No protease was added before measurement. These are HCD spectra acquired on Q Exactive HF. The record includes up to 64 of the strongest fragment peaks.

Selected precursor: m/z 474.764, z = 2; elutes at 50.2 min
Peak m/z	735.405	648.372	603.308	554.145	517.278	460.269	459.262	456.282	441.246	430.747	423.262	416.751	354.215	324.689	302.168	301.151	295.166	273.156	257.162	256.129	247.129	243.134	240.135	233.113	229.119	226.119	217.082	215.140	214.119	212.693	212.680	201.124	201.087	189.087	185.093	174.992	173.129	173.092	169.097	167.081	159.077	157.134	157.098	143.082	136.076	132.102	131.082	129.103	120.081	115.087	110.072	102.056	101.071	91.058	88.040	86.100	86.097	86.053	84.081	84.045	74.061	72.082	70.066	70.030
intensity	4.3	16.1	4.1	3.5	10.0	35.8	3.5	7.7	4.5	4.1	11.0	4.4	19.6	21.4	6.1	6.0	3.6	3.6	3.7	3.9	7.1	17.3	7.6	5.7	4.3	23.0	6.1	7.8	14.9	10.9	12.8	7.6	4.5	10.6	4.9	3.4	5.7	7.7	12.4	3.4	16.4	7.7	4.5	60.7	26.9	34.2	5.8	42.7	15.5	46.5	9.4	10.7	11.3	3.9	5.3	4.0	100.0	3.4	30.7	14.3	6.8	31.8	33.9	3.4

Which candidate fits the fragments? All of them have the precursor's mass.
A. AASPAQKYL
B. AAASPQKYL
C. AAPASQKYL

B - AAASPQKYL.

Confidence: secure
Peak annotations:
P immonium 70.066
Q-NH3 immonium 84.045
K-NH3 immonium 84.081
L/I immonium 86.097
Q immonium 101.071
a2 115.087
AS-CO internal 131.082
y1 132.102
Y immonium 136.076
b2 143.082
SP-CO internal 157.098
AS internal 159.077
SP-H2O internal 167.081
SP internal 185.093
b3 214.119
PQ internal 226.119
ASP internal 256.129
QK internal 257.162
a4 273.156
y2 295.166
b4 301.151
y5++ 324.689
PQK internal 354.215
y3 423.262
SPQK internal 441.246
PQKY internal 517.278
y5 648.372
y6 735.405